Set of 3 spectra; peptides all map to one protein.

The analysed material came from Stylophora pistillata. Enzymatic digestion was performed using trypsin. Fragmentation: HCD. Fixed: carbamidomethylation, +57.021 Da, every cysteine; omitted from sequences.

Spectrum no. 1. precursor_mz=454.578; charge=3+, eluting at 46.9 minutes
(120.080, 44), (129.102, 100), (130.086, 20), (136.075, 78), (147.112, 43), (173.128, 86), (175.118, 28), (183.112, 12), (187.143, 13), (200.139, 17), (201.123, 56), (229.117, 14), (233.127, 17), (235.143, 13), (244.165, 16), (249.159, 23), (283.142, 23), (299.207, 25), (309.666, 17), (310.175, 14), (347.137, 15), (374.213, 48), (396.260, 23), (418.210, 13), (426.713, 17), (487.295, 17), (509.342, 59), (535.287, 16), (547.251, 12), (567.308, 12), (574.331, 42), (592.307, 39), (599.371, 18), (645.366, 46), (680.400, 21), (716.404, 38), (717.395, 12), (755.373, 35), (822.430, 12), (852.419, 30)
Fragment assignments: 175.118: y1 +R, 374.213: y3 +AQ, 487.295: y4 +L, 574.331: y5 +S, 645.366: y6 +A, 716.404: y7 +A, 201.123: b2 +SI, 547.251: b5 +AM(ox)Q, 183.112: b2-H2O, 173.128: a2, 244.165: a3, 347.137: internal-AM(ox)Q
Peptide: SIAM(ox)QVAASLAQR
P(correct): 99%
Looks chimeric with: KAVPLPYGPQYK (3+, m/z 454.26): 147.112: y1, 200.139: b2, 299.207: b3, 310.175: y2, 396.260: b4, 509.342: b5, 535.287: y4, 592.307: y5, 755.373: y6, 852.419: y7

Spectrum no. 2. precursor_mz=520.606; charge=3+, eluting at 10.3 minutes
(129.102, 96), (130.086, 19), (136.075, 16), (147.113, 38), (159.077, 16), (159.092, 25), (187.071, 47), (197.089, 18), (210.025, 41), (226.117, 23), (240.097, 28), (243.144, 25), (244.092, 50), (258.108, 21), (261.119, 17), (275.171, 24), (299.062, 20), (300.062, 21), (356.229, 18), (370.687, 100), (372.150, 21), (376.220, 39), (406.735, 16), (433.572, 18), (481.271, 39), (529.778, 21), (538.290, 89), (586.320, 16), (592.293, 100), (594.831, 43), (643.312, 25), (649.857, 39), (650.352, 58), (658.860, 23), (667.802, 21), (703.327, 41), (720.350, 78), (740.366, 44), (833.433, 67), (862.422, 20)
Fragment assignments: 147.113: y1 +K, 275.171: y3 +GA, 376.220: y4 +T, 592.293: y6 +SE, 720.350: y7 +Q, 833.433: y8 +L, 481.271: y9^2 +K, 538.290: y10^2 +N, 594.831: y11^2 +I, 658.860: y12^2 +Q, 244.092: b3 +GGE, 372.150: b4 +Q, 129.102: y1-H2O, 130.086: y1-NH3, 703.327: y7-NH3, 529.778: y10-NH3^2, 586.320: y11-NH3^2, 649.857: y12-H2O^2, 650.352: y12-NH3^2, 159.077: internal-TG, 187.071: internal-GE, 240.097: internal-EQ-H2O, 243.144: internal-NK, 258.108: internal-EQ, 356.229: internal-INK
Peptide: GGEQINKLQSETGAK
P(correct): 99%

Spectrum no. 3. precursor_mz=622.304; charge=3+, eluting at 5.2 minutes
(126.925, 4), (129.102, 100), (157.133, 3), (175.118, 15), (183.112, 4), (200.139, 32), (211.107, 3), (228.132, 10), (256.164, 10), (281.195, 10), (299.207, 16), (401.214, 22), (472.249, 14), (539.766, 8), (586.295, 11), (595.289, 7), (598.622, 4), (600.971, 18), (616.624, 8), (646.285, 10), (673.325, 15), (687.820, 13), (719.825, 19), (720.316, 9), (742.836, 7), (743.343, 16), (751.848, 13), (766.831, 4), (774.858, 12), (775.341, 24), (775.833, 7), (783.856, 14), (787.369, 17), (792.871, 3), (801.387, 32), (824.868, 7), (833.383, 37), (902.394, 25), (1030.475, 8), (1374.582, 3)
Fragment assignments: 175.118: y1 +R, 401.214: y3 +PE, 472.249: y4 +A, 586.295: y5 +N, 673.325: y6 +S, 787.369: y7 +N, 902.394: y8 +D, 1030.475: y9 +K, 646.285: y11^2 +NM(ox), 719.825: y12^2 +F, 783.856: y13^2 +Q, 833.383: y14^2 +V, 598.622: y15^3 +K, 200.139: b2 +AK, 299.207: b3 +V, 539.766: b9^2, 687.820: y12-CH4SO^2, 751.848: y13-CH4SO^2, 775.341: y13-NH3^2, 801.387: y14-CH4SO^2, 824.868: y14-NH3^2, 183.112: b2-NH3, 281.195: b3-H2O, 600.971: p-CH4SO^3, 616.624: p-NH3^3, 228.132: internal-VQ
Peptide: AKVQFNM(ox)KDNSNAPER
P(correct): 99%

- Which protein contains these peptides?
  Far upstream element-binding protein 3 (FUBP3, A0A2B4SA51).

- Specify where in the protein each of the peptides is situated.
  SIAMQVAASLAQR (92-104), GGEQINKLQSETGAK (129-143), AKVQFNMKDNSNAPER (342-357).

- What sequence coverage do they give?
  Coverage = 44/664 residues = 7%.